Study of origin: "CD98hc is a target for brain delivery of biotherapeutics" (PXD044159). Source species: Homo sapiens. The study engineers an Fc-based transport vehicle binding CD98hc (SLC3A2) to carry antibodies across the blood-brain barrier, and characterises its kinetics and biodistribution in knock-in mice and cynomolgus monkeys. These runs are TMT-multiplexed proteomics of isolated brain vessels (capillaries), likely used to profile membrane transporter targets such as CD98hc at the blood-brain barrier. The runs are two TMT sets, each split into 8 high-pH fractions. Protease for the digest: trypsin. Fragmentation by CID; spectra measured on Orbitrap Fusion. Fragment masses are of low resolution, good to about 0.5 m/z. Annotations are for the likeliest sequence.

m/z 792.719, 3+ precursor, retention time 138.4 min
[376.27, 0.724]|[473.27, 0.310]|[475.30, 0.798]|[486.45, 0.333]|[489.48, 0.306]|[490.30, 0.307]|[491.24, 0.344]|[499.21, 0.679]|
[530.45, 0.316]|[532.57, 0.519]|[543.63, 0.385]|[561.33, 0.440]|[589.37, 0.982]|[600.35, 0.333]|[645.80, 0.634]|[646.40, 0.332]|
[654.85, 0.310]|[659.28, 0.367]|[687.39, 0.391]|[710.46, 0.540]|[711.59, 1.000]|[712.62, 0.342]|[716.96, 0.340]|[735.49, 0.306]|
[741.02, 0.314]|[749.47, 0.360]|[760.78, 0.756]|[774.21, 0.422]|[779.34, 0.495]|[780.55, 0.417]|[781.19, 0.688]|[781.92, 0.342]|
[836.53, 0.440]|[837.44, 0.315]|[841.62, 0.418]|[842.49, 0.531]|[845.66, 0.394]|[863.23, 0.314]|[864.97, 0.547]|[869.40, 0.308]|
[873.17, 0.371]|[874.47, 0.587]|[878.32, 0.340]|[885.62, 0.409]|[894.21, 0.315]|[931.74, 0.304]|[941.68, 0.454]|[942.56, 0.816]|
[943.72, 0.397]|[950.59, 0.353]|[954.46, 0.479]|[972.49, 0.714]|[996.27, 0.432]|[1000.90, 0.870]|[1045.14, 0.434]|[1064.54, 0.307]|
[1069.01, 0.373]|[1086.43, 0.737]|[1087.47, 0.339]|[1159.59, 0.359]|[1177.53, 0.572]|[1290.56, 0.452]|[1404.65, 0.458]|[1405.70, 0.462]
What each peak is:
499.21	y4+
543.63	y9++
600.35	y10++
645.80	b9++
659.28	y5+
774.21	y6+
878.32	b6+
972.49	y8+
1064.54	b7+
1086.43	y9+
1087.47	y9+ isotope
1177.53	b8+
1290.56	b9+
1404.65	b10+
1405.70	b10+ isotope
Rank 1: (+229.16)-EFGGEEWILNPTDC(+57.02)PVQR (0.99)
PTMs: a TMT 6/10/11-plex tag on the N-terminus and carbamidomethylation on C14 | Molecular formula: C102[13C]4H159N26[15N]O33S | Calculated monoisotopic mass: 2375.1419 Da | Intensity explained: 24% | Cleavages seen: 8 of 17 | Species: Homo sapiens | Observed mass: 2375.135 Da | Residues the ladder does not order: E1-E6, P11-T12, P15-R18